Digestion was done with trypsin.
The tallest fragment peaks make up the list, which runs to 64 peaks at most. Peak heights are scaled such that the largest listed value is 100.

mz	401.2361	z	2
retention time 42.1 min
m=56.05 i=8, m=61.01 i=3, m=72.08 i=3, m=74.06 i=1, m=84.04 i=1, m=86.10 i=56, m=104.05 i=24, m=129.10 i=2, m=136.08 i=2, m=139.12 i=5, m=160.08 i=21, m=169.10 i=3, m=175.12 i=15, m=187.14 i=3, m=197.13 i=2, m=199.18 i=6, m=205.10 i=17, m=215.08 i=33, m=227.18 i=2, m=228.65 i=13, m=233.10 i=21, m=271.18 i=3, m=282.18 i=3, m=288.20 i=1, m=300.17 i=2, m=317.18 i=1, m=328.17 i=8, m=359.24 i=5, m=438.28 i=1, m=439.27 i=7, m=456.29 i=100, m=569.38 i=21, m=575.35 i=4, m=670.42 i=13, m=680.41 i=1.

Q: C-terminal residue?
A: Residue: arginine (R).

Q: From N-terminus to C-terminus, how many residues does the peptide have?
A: 7 residues in total.

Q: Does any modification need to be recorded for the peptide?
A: None to report.

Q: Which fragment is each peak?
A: 175.12 is y1 | 288.20 is y2 | 359.24 is y3 | 456.29 is y4 | 228.65 is y4++ | 569.38 is y5 | 670.42 is y6 | 233.10 is b2 | 271.18 is y2-NH3 | 438.28 is y4-H2O | 439.27 is y4-NH3 | 215.08 is b2-H2O | 328.17 is b3-H2O | 205.10 is a2 | 169.10 is internal PA | 282.18 is internal IPA | 74.06 is immonium T | 86.10 is immonium L/I | 104.05 is immonium M

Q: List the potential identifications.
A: MTIPALR
Confidence: 99%